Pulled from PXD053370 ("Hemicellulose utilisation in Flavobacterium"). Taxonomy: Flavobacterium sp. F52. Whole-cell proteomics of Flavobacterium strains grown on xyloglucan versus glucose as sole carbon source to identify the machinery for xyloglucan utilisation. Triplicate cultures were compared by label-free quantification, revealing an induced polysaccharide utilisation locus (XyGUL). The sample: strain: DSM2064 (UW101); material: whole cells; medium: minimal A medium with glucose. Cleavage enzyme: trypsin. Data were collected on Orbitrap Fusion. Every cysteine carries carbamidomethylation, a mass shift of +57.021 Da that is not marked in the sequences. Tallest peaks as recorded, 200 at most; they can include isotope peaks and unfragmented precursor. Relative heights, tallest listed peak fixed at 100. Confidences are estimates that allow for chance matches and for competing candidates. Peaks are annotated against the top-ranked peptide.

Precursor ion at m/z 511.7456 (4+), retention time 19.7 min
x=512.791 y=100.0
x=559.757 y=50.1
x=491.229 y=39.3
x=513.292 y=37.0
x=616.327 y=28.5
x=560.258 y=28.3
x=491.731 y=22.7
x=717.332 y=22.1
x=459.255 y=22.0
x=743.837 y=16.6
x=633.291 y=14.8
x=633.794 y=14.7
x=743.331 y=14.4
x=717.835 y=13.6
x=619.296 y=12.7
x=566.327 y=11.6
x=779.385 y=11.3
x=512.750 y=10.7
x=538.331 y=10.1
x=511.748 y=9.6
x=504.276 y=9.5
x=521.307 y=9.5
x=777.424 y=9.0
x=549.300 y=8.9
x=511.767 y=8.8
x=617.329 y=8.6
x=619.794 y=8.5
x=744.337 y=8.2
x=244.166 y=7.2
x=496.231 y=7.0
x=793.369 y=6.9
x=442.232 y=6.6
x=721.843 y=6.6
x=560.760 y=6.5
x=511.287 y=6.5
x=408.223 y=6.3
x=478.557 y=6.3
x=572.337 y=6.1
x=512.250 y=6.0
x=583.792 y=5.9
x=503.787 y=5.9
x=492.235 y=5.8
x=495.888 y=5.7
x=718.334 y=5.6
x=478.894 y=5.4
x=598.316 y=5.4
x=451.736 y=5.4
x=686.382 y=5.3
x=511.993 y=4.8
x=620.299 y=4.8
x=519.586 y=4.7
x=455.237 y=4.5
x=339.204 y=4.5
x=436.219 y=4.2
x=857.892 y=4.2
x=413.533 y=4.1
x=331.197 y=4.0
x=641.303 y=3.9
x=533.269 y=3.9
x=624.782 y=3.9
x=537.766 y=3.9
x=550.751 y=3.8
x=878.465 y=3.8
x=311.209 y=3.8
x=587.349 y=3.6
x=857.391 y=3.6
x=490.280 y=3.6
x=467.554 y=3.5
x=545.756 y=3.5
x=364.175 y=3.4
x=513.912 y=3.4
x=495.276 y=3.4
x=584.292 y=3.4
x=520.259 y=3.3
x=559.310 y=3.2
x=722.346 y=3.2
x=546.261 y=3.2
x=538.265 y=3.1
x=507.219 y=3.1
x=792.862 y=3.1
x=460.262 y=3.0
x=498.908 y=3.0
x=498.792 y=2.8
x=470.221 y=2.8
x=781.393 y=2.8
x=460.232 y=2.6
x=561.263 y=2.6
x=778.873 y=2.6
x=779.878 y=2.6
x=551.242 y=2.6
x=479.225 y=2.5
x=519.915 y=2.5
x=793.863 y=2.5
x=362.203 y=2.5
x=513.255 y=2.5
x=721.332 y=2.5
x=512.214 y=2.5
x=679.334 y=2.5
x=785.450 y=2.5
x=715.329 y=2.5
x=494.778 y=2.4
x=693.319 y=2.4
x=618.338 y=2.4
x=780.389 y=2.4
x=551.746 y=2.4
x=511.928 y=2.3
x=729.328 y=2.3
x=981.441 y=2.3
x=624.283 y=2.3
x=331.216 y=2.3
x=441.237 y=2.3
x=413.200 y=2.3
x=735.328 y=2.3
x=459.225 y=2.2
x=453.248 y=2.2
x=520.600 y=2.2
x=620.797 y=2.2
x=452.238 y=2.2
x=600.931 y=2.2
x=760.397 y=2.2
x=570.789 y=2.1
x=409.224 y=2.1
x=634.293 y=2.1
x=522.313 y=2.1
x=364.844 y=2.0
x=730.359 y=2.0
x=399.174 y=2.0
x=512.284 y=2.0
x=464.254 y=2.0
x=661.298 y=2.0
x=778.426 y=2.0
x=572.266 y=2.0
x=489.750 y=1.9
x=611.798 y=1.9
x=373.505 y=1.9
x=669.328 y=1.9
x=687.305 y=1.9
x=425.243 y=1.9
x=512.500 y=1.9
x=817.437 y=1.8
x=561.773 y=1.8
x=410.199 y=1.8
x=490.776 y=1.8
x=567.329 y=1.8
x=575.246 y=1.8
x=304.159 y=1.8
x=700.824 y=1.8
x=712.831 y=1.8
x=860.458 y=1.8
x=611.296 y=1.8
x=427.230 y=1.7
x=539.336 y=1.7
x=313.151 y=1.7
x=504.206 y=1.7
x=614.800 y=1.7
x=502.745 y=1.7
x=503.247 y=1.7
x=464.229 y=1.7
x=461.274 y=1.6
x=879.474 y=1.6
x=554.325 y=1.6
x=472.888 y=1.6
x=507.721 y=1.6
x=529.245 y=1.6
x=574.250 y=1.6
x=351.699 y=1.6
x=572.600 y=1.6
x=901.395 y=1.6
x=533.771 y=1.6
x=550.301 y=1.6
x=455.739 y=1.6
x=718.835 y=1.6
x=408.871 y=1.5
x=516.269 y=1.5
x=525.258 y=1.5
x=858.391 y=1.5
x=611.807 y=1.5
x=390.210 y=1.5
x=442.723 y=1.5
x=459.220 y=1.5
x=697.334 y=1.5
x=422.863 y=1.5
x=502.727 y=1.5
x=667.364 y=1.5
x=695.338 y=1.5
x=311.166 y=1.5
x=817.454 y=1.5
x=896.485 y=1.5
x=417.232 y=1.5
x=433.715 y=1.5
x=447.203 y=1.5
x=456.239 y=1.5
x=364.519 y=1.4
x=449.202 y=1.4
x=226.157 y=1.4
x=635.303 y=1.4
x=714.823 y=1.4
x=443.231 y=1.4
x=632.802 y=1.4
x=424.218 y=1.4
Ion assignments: 244.166 is y2; 331.197 is y3; 460.232 is y4; 559.310 is y5; 616.327 is y6; 779.385 is y7; 433.715 is b6^2; 981.441 is b7; 491.229 is b7^2; 559.757 is b8^2; 373.505 is b8^3; 633.291 is b9^2; 714.823 is b10^2; 743.331 is b11^2; 495.888 is b11^3; 792.862 is b12^2; 857.391 is b13^2; 600.931 is b14^3; 442.232 is y4-H2O; 598.316 is y6-H2O; 550.751 is b8-H2O^2; 551.242 is b8-NH3^2; 624.283 is b9-H2O^2; 624.782 is b9-NH3^2; 511.748 is prec^4; 413.200 is internal-VESP; 449.202 is internal-YGVE; 443.231 is y4-H2O isotope; 491.731 is b7^2 isotope; 492.235 is b7^2 2nd isotope; 551.746 is b8-NH3^2 isotope; 560.258 is b8^2 isotope; 560.760 is b8^2 2nd isotope; 561.263 is b8^2 3rd isotope; 617.329 is y6 isotope; 618.338 is y6 2nd isotope; 633.794 is b9^2 isotope; 634.293 is b9^2 2nd isotope; 743.837 is b11^2 isotope; 744.337 is b11^2 2nd isotope; 780.389 is y7 isotope; 857.892 is b13^2 isotope; 858.391 is b13^2 2nd isotope
Possible sequences:
  FRYNREDHFYGVESPK: 99%
Chemical formula: C93H130N26O27
Error: -3.2 ppm
Share of listed intensity explained: 35%
Backbone bonds with an ion: 9 of 15
Neutral mass: 2042.953 Da
Order taken from the database: F1-E6, P15-K16